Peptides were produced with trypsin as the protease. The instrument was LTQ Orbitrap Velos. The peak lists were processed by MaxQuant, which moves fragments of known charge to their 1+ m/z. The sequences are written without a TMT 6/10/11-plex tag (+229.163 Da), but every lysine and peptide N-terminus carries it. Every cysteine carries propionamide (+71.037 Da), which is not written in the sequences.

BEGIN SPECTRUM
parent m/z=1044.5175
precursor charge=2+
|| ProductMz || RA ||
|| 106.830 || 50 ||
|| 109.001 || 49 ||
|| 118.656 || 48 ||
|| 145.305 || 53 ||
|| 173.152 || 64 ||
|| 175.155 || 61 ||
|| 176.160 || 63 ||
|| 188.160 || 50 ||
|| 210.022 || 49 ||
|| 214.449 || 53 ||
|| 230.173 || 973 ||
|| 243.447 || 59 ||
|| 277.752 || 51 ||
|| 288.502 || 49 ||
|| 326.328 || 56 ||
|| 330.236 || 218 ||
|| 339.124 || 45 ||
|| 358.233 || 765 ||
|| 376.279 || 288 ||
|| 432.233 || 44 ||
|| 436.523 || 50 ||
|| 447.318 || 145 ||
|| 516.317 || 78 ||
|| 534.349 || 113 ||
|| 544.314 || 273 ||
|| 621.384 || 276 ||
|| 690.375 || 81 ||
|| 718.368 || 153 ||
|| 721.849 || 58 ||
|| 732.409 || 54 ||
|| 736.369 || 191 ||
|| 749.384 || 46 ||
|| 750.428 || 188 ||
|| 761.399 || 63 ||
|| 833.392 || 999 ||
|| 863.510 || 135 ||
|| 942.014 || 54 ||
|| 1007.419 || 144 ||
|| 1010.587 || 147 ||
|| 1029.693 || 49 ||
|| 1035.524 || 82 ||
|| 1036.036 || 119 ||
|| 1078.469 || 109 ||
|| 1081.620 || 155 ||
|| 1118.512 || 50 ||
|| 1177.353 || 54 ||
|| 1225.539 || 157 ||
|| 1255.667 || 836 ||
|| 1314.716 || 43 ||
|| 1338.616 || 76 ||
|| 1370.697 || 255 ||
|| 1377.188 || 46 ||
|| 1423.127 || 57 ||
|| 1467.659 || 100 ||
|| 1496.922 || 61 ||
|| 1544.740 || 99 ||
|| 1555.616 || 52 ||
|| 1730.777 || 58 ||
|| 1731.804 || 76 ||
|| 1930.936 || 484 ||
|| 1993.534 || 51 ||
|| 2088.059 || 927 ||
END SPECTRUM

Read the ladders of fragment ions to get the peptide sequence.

Since the precursor at m/z 1044.5175 has charge 2+, its neutral mass is 2087.020 Da.

y series, C-terminal end first, starting from the mass of water plus a proton (19.018):
y1 376.279: +357.261 = K(+229.16)
y2 447.318: +71.039 = A
y3 534.349: +87.031 = S
y4 621.384: +87.035 = S
y5 750.428: +129.044 = E
y6 863.510: +113.082 = L/I
y7 1010.587: +147.077 = F
y8 1081.620: +71.033 = A
y9 1255.667: +174.047 = C(+71.04)
y10 1370.697: +115.030 = a gap consistent with D
y11 1544.740: +174.043 = C(+71.04)
Beyond the last y ion, up to the whole peptide (MH+): 543.29 = a gap, perhaps Q + W, after taking off the terminal +229.16

From a start of one proton (1.007), the b ions read from the N-terminal end:
b1 358.233: +357.226 = Q with the terminal +229.16
b2 544.314: +186.081 = W
b3 718.368: +174.054 = C(+71.04)
b4 833.392: +115.024 = a gap consistent with D
b6 1078.469: +245.077 = a gap, perhaps A + C(+71.04), or M + N
b7 1225.539: +147.070 = F
b8 1338.616: +113.077 = L/I
b9 1467.659: +129.043 = E

The steps fix QWC<gap 115.024>CAFLESSAK, where a mass stands for residues that they leave open. Each L may be isoleucine.

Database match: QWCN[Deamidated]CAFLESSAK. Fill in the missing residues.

- N[Deamidated]: calculated 115.027, observed 115.024
The whole peptide comes to 2087.022 Da, against 2087.020 measured.

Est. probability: 0.99
What each peak is:
* 230.173 = intact tag
* 330.236 = a1
* 358.233 = b1
* 376.279 = y1
* 447.318 = y2
* 516.317 = a2
* 534.349 = y3
* 544.314 = b2
* 621.384 = y4
* 690.375 = a3
* 718.368 = b3
* 732.409 = y5-H2O
* 750.428 = y5
* 833.392 = b4
* 863.510 = y6
* 1010.587 = y7
* 1035.524 = prec-H2O^2+
* 1078.469 = b6
* 1081.620 = y8
* 1225.539 = b7
* 1255.667 = y9
* 1338.616 = b8
* 1370.697 = y10
* 1467.659 = b9
* 1544.740 = y11
* 2088.059 = prec